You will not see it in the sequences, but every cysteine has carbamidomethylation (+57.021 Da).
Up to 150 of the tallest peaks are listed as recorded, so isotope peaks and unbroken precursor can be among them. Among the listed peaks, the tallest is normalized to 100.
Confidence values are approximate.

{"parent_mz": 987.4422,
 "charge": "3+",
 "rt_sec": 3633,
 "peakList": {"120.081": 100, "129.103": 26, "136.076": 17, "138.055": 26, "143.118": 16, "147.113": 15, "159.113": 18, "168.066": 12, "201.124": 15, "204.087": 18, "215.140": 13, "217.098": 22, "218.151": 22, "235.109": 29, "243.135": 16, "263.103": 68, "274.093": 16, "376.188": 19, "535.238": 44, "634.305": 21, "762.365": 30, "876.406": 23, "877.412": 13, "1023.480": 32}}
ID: FDLESDTYCRYDSVSVFNGAVSDDAK (confidence 90%)
Formula: C127H186N32O48S; Calculated monoisotopic mass: 2959.2818 Da; Precursor error: +7.8 ppm; Explained intensity: 80%; Bonds covered: 9 of 25; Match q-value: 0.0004; Protein match: Procollagen C-endopeptidase enhancer (PCOLCE, F6WZ69); Protein positions: 241-266; Protein's organism: Equus caballus; Observed mass: 2959.305 Da
Ion assignments:
imm F 120.081
y1-H2O 129.103
imm Y 136.076
y1 147.113
y2-NH3 201.124
int. LE-CO 215.140
y2 218.151
a2 235.109
int. LE 243.135
b2 263.103
b3 376.188
y5 535.238
y6 634.305
y8 762.365
y9 876.406
y9 iso1 877.412
y10 1023.480

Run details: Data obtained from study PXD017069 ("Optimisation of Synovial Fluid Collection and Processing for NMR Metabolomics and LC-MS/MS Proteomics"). Species: Equus caballus. Methodological study optimising the collection and processing of equine synovial fluid for NMR metabolomics and LC-MS/MS proteomics. The proteomics part tests reproducibility of native synovial fluid digestion versus ProteoMiner bead enrichment, on-bead digestion, and the addition of a Lys-C pre-digestion step before trypsin, with replicate digests. Hyaluronidase treatment, centrifugation and filtration; optional ProteoMiner enrichment; RapiGest, DTT/iodoacetamide, optional Lys-C then trypsin digestion; nanoLC C18 (30-90 min gradient) on Q Exactive HF, positive-mode data-dependent top-10 HCD. Sample details: material: synovial fluid; digestion: Lys-C then trypsin. The proteins underwent trypsin digestion.